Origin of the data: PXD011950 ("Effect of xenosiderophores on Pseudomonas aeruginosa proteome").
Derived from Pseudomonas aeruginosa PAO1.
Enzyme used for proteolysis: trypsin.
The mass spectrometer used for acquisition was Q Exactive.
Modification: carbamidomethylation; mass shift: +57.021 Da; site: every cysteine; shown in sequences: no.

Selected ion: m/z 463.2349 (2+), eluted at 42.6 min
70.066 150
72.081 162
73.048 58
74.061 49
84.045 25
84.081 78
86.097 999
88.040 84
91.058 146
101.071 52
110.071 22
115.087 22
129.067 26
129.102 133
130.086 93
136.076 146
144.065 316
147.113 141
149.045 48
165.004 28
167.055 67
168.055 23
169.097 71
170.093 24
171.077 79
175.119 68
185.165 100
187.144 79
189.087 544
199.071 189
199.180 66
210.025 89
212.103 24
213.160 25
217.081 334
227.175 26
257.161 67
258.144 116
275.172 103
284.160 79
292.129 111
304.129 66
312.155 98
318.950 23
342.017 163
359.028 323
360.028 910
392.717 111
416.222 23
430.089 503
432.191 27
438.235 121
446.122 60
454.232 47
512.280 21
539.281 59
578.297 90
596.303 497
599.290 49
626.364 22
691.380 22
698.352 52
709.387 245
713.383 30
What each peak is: 147.11 y1 | 275.17 y2 | 438.24 y3 | 539.28 y4 | 596.30 y5 | 709.39 y6 | 217.08 b2 | 129.10 y1-18 | 130.09 y1-17 | 257.16 y2-18 | 258.14 y2-17 | 578.30 y5-18 | 691.38 y6-18 | 199.07 b2-18 | 312.16 b3-18 | 88.04 a1 | 189.09 a2 | 454.23 precursor-18^2 | 292.13 internal YQ | 74.06 immonium T | 84.05 immonium Q-17 | 84.08 immonium K-17 | 86.10 immonium L/I | 101.07 immonium Q | 136.08 immonium Y
Proposed sequence: DTLGTYQK [0.99]
Error: -0.0 ppm
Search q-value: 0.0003
Protein match: Outer membrane protein OprM (oprM, Q51487)